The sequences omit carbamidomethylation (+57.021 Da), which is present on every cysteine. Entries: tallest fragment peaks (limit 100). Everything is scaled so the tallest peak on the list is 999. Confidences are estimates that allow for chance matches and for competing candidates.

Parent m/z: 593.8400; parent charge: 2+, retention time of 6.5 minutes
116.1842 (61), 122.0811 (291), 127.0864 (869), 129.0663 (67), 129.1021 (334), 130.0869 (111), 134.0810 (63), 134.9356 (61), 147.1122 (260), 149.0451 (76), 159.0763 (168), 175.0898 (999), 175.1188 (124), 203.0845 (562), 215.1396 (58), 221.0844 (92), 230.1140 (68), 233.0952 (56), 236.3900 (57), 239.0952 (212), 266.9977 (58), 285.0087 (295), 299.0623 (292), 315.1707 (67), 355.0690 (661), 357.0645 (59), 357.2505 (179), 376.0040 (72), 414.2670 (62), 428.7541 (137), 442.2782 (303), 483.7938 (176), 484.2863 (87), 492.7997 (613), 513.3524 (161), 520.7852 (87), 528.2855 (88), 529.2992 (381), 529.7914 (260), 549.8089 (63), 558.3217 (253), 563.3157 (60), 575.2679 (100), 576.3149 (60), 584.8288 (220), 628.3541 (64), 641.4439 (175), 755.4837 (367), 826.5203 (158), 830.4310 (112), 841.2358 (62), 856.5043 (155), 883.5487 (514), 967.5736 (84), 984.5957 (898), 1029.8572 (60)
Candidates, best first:
1) AMTGANKRPLK (0.99)
PTMs: none | Formula: C50H91N17O14S | Mass error: +0.2 ppm | Share of listed intensity explained: 59% | Cleavages seen: 9 of 10 | Observed mass: 1185.665 Da | Residues whose order the peaks leave open: P9-L10
Ion assignments: 147.1122 (y1); 357.2505 (y3); 513.3524 (y4); 641.4439 (y5); 755.4837 (y6); 826.5203 (y7); 883.5487 (y8); 442.2782 (y8++); 984.5957 (y9); 492.7997 (y9++); 558.3217 (y10++); 203.0845 (b2); 830.4310 (b8); 520.7852 (b10++); 129.1021 (y1-H2O); 130.0869 (y1-NH3); 967.5736 (y9-NH3); 483.7938 (y9-H2O++); 484.2863 (y9-NH3++); 549.8089 (y10-NH3++); 175.0898 (a2); 584.8288 (precursor-H2O++); 129.0663 (GA internal); 159.0763 (TG internal); 230.1140 (TGA internal); 233.0952 (MT internal)

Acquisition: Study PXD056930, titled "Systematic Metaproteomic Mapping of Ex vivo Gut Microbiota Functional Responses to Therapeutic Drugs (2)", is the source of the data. Conditions of this sample: organism: human gut metagenome; material: feces (ex vivo cultured gut microbiota). Enzyme: trypsin. Which instrument and fragmentation? Orbitrap Exploris 480 and HCD.